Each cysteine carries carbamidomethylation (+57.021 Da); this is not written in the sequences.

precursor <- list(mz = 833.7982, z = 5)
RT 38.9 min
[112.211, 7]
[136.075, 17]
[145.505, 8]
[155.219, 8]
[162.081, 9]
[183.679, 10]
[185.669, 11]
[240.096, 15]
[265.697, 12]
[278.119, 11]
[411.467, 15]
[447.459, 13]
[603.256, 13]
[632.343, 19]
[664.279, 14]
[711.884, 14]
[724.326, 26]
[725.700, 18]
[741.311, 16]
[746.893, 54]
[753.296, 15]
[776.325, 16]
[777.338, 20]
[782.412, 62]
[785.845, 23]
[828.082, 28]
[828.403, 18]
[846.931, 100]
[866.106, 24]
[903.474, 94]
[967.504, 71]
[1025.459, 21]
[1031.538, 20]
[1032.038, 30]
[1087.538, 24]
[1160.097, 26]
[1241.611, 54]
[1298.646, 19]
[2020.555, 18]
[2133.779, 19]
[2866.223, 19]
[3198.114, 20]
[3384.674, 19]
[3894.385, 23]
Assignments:
632.343: y11++
746.893: y14++ +ASA
782.412: y15++ +A
846.931: y16++ +E
903.474: y17++ +L
967.504: y18++ +Q
1031.538: y19++ +Q
1160.097: y21++ +EQ
1241.611: y22++ +Y
828.082: y22+++
724.326: b7
1025.459: b10 +ATE
777.338: b8-H2O
741.311: b14-NH3++
776.325: b15-H2O++
136.075: imm(Y)
1032.038: y19++ isotope
First choice: SAHGELEATEESEQALYEQQQLEAASAAEESPPPKRPR with an M+1 precursor, probability 85%
Modifications: none | Molecular formula: C175H275N51O67 | Calculated monoisotopic mass: 4162.9679 Da | Bond coverage: 11 of 37 | Protein: Zinc finger protein 76 (ZNF76, P36508) | Position in protein: 366-403 | Taxon: Homo sapiens | Measured neutral mass: 4163.955 Da (M+1 peak)

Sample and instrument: The specimen is from Homo sapiens. The digest was prepared with trypsin. How were the ions fragmented? By HCD.